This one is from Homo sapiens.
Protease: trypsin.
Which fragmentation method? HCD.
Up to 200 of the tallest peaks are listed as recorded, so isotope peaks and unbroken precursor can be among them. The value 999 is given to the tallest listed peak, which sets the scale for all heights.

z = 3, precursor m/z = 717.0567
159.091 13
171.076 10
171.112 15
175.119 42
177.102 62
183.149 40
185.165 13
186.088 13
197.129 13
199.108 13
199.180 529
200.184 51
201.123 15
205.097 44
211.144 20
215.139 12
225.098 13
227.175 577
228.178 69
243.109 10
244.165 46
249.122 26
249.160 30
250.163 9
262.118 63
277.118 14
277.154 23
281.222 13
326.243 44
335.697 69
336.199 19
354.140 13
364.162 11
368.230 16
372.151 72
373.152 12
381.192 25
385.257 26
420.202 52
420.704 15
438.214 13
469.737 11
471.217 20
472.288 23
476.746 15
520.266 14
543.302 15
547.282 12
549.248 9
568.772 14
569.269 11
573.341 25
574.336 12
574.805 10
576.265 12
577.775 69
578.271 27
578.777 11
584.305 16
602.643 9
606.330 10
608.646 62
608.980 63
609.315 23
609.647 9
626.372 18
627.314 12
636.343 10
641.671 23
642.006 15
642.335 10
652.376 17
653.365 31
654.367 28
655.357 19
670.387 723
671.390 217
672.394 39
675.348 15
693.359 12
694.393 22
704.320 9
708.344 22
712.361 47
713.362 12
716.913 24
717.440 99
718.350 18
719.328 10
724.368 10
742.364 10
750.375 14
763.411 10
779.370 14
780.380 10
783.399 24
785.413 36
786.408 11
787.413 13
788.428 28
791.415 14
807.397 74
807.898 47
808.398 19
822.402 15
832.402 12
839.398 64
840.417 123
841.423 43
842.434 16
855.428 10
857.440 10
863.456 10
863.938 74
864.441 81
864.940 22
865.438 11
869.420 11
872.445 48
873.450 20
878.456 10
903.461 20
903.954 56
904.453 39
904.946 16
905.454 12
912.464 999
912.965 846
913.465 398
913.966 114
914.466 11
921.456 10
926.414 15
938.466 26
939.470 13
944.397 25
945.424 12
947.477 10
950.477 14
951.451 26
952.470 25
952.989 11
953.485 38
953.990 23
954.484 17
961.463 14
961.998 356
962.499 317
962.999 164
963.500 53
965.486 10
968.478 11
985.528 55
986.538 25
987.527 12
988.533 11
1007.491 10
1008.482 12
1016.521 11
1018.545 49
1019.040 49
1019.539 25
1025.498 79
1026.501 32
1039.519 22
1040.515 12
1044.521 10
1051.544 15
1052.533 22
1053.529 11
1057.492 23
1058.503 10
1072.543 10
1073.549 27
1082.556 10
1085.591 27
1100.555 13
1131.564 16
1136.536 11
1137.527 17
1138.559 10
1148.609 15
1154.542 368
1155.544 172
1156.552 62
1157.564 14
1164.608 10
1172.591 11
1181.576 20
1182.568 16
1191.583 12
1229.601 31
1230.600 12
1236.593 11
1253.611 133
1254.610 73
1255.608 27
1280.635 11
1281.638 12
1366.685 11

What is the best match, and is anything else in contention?
  IIVPLNNREN(+0.98)ISDPTSPLR, probability 0.99

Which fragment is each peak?
internal PT-CO at 171.11 | y1 at 175.12 | internal PL-CO at 183.15 | internal VP at 197.13 | internal PT at 199.11 | a2 at 199.18 | a2 M+1 at 200.18 | internal IS at 201.12 | internal PL at 211.14 | b2 at 227.18 | b2 M+1 at 228.18 | b3 at 326.24 | y6++ at 335.70 | y6++ M+1 at 336.20 | y3-NH3 at 368.23 | y3 at 385.26 | y4 at 472.29 | y16+++ at 608.65 | y16+++ M+1 at 608.98 | y16+++ M+2 at 609.32 | y16+++ M+3 at 609.65 | y17+++ at 641.67 | y17+++ M+1 at 642.01 | y17+++ M+2 at 642.34 | y6-H2O at 652.38 | y6-NH3 at 653.37 | y6 at 670.39 | y6 M+1 at 671.39 | y6 M+2 at 672.39 | y12++ at 693.36 | internal PLNNRE at 724.37 | y13++ at 750.38 | y7 at 785.41 | y14++ at 807.40 | y14++ M+1 at 807.90 | y14++ M+2 at 808.40 | y15++ at 863.94 | y15++ M+1 at 864.44 | y15++ M+2 at 864.94 | y15++ M+3 at 865.44 | y8 at 872.45 | y8 M+1 at 873.45 | y16-H2O++ at 903.46 | y16-NH3++ at 903.95 | y16-NH3++ M+1 at 904.45 | y16++ at 912.46 | y16++ M+1 at 912.97 | y16++ M+2 at 913.47 | y16++ M+3 at 913.97 | y17-H2O++ at 952.99 | y17-NH3++ at 953.49 | y17-NH3++ M+1 at 953.99 | y17-NH3++ M+2 at 954.48 | y17++ at 962.00 | y17++ M+1 at 962.50 | y17++ M+2 at 963.00 | y17++ M+3 at 963.50 | y9 at 985.53 | y9 M+1 at 986.54 | y18++ at 1018.55 | y18++ M+1 at 1019.04 | y18++ M+2 at 1019.54 | y10-H2O at 1082.56 | y10 at 1100.56 | y11 at 1229.60 | y11 M+1 at 1230.60